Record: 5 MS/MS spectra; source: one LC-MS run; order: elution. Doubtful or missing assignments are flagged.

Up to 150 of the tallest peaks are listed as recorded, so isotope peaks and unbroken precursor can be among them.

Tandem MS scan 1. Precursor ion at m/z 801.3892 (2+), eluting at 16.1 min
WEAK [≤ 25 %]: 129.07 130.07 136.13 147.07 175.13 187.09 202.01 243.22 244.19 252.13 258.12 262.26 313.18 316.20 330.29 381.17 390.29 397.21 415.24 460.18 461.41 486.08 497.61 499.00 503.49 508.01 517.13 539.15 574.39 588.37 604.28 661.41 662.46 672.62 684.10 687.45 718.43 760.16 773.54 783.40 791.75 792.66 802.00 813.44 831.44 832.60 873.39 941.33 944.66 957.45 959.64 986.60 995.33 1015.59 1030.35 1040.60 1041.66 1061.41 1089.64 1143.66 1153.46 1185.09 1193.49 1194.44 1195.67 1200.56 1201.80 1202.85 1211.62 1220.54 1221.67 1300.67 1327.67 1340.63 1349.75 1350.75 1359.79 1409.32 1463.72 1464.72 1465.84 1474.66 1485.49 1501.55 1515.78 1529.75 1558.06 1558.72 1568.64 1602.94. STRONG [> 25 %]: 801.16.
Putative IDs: {"HNEMEEAVGTIKDK via the M+1 peak": "confident"}
Intensity explained: 20%; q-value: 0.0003; Organism: Homo sapiens
Labelled peaks: y1-H2O (129.07), y1 (147.07), y2-H2O (244.19), b2 (252.13), y2 (262.26), b3 (381.17), y3 (390.29), y5 (604.28), y6 (661.41), parent-H2O++ (791.75), y8 (831.44), y8 isotope (832.60), y10 (1089.64), b11-H2O (1193.49), b11 (1211.62), y11 (1220.54), y11 isotope (1221.67), y12 (1349.75), y12 isotope (1350.75), y13 (1463.72), y13 isotope (1464.72)

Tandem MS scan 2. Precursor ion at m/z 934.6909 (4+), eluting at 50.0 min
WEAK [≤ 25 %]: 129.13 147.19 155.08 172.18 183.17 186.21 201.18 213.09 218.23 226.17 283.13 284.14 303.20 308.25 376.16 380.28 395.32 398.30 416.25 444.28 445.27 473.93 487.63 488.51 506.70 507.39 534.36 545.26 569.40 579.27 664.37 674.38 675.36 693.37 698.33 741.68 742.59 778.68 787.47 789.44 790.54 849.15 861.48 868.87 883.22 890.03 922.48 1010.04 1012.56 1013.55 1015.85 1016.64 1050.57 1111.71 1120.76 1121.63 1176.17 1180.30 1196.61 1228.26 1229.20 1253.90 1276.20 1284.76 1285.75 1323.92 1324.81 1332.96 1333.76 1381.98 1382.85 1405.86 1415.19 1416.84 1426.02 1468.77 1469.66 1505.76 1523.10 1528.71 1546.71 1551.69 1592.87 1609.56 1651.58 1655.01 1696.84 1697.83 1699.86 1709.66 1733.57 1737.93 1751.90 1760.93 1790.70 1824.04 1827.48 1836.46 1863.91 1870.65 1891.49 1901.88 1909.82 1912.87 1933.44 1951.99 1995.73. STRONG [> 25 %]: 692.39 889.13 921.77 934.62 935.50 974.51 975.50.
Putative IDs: {"TGKEYIPGQPPLSQSSDSS[Phospho]PTRNSEPAGLETPEAK": "possible", "TGKEYIPGQPPLSQSSDSSPTRNS[Phospho]EPAGLETPEAK": "unlikely"}
Labelled peaks, assuming the first: y1-H2O (129.13), y1 (147.19), y2-NH3 (201.18), y2 (218.23), b7++ (395.32), b4-H2O (398.30), b4 (416.25), y4 (444.28), y4 isotope (445.27), y10++ (506.70), y5 (545.26), b5 (579.27), a6 (664.37), y6 (674.38), b6 (692.39), b6 isotope (693.37), y7 (787.47), b7 (789.44), b7 isotope (790.54), y16++ (849.15), y25-H2O+++ or y17-H3PO4++ (883.22), y25+++ or y26-H3PO4+++ (889.13), y26+++ (921.77), b9 (974.51), b9 isotope (975.50), y10 (1012.56), y10 isotope (1013.55), y21++ (1120.76), y23++ (1228.26), y26-H3PO4++ or y25++ (1332.96), y26++ (1381.98), y17 (1863.91)

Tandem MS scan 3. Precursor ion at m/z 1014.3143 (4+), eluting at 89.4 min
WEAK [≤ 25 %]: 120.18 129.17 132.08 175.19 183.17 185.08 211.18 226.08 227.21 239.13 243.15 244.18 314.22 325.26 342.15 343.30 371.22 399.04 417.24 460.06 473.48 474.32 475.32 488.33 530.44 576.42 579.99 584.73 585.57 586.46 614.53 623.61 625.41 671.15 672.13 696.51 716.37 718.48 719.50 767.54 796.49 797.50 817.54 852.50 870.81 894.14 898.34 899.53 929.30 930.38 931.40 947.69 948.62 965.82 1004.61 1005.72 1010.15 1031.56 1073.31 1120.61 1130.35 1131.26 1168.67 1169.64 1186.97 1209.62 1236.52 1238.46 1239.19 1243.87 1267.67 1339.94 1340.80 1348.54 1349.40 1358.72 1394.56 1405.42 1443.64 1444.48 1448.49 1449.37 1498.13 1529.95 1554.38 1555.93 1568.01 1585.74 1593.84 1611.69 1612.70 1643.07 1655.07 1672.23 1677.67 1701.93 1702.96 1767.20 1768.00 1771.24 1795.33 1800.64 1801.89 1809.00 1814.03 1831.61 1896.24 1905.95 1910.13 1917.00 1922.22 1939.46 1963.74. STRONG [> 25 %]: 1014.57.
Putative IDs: {"NQVPKEHLLVSIPLLINHLQAESIVVHTYAAHALER via the M+1 peak": "possible", "NQVPKEHLLVSIPLLIN[Deamidated]HLQAESIVVHTYAAHALER": "unlikely", "NQVPKEHLLVSIPLLINHLQ[Deamidated]AESIVVHTYAAHALER": "unlikely"}
Organism: Homo sapiens
Labelled peaks, assuming the first: y1 (175.19), b2-NH3 (226.08), b2 (243.15), a3 (314.22), b3-NH3 (325.26), b3 (342.15), y3 (417.24), y4 (488.33), b9++ (530.44), b10++ (579.99), y10++ (584.73), b11++ (623.61), y5 (625.41), y7 (767.54), b16++ (898.34), y24+++ (899.53), y18++ (1004.61), y9 (1031.56), y19++ (1073.31), y20++ (1130.35), y10 (1168.67), y10 isotope (1169.64), y21++ (1186.97), y33+++ (1238.46), y11 (1267.67), b12-H2O (1340.80), y24++ (1348.54), b12 (1358.72), b26++ (1443.64), y26++ (1448.49), y27++ (1498.13), y28++ (1554.38)

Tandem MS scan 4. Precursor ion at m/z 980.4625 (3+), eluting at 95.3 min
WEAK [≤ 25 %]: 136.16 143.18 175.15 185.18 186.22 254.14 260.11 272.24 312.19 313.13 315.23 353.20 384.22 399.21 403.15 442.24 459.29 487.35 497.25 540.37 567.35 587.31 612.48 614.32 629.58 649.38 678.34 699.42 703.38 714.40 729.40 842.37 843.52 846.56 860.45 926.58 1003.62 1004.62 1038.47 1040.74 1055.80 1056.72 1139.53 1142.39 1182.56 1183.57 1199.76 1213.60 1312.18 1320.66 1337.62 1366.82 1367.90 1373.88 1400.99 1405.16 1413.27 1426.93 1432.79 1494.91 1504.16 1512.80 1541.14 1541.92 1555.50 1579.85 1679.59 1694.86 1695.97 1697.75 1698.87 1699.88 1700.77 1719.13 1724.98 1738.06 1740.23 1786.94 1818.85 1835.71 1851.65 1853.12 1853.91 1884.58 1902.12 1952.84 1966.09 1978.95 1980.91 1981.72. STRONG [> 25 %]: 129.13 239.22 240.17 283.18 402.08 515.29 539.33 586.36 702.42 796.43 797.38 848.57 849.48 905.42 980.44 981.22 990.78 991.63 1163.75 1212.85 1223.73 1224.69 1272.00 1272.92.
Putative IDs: unidentified

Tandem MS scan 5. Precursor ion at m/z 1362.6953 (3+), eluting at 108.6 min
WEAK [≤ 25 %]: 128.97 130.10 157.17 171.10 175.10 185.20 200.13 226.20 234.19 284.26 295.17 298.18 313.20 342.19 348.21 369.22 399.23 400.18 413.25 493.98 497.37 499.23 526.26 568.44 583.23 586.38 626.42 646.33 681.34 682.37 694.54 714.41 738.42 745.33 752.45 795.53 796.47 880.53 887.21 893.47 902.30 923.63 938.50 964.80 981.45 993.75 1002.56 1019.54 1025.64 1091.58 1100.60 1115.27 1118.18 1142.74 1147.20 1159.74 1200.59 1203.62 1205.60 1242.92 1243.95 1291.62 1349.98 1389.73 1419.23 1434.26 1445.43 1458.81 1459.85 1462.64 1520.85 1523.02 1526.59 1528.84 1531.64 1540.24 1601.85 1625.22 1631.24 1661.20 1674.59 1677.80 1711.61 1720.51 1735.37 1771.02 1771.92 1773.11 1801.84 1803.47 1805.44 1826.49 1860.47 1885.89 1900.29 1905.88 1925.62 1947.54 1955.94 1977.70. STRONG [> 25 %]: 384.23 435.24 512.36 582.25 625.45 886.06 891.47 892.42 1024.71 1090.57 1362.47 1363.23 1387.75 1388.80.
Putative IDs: {"IDLAVLLGKTPSTMENDSSNLDPSQAPSLAQPLVFSNSK via the M+1 peak": "likely", "IDLAVLLGKTPSTMEN[Deamidated]DSSNLDPSQAPSLAQPLVFSNSK": "unlikely", "IDLAVLLGKTPSTMENDSSN[Deamidated]LDPSQAPSLAQPLVFSNSK": "unlikely"}
Organism: Homo sapiens
Labelled peaks, assuming the first: y2 (234.19), b6++ (313.20), b3 (342.19), y3 (348.21), b4 (413.25), y4 (435.24), b5 (512.36), y5 (582.25), y5 isotope (583.23), b6 (625.45), b6 isotope (626.42), y12++ or b13-H2O++ (646.33), y6 (681.34), y6 isotope (682.37), y13++ (694.54), b7 (738.42), b8 (795.53), y17++ (886.06), y8 (891.47), y8 isotope (892.42), b9 (923.63), y9-NH3 (1002.56), y9 (1019.54), b10 (1024.71), b10 isotope (1025.64), y10 (1090.57), y10 isotope (1091.58), y21++ or b21++ (1100.60), y11 (1203.62), b26++ (1349.98), y13 (1387.75), y14 (1458.81), y14 isotope (1459.85), y32++ (1674.59), y17 (1771.02), y17 isotope (1771.92), b19-NH3 (1955.94)

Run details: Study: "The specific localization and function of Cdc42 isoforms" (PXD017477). Biological source: Homo sapiens. Experimental condition: strain: HEK; material: cell lysate; extract: GFP-Trap immunoprecipitation, on-bead trypsin/LysC digest; time: 2 days after transfection. The protein sample was treated with trypsin for digestion. Spectra were acquired by HCD fragmentation; the instrument was Orbitrap Fusion. Low-resolution MS/MS; allow 0.5 m/z on fragment masses.